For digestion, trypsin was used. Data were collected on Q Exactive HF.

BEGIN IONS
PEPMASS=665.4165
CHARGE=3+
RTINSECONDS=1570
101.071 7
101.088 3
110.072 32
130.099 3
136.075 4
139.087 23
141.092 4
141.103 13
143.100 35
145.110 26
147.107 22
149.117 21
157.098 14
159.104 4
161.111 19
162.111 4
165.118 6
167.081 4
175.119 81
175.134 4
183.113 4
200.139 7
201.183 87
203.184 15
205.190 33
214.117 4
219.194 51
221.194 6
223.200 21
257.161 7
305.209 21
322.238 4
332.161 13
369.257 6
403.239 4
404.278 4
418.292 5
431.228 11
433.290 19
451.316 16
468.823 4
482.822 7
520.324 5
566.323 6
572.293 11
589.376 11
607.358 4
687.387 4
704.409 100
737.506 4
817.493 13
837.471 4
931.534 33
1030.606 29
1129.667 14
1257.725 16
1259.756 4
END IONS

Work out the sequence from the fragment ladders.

The precursor ion (m/z 665.4165, charge 3+) has a neutral mass of 1993.228 Da.

We read the y series from the C-terminus, starting from water plus a proton (19.018):
y1 175.119: +156.101 = R
y ion 520.324: +345.205 = an unresolved gap
y ion 607.358: +87.034 = S
y ion 704.409: +97.051 = P
y ion 817.493: +113.084 = L/I
y ion 931.534: +114.041 = N
y ion 1030.606: +99.072 = V
y ion 1129.667: +99.061 = V
y ion 1257.725: +128.058 = Q
From: last y ion; to: whole peptide (MH+); difference: 736.51 = K(+304.21) with the terminal +304.21

Reading, N- to C-terminus: [iTRAQ8plex]-K[iTRAQ8plex]QVVNLPS(345.205 Da)R (unresolved stretches are given as masses). Each L may be isoleucine.

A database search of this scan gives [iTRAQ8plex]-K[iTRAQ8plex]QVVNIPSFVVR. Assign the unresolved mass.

FVV accounts for the 345.205 gap (calc. 345.205).
The whole peptide comes to 1993.230 Da, against 1993.228 measured.

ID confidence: very strong
Identified fragments: {"y1": 175.119, "y4": 520.324, "y5": 607.358, "y6": 704.409, "y7": 817.493, "y8": 931.534, "y9": 1030.606, "y10": 1129.667, "y11": 1257.725, "b1": 737.506, "b1++": 369.257, "b2++": 433.290, "b3++": 482.822, "b5++": 589.376, "y2-NH3": 257.161, "y6-NH3": 687.387, "PSF internal": 332.161, "PSFV internal": 431.228, "imm Q": 101.071}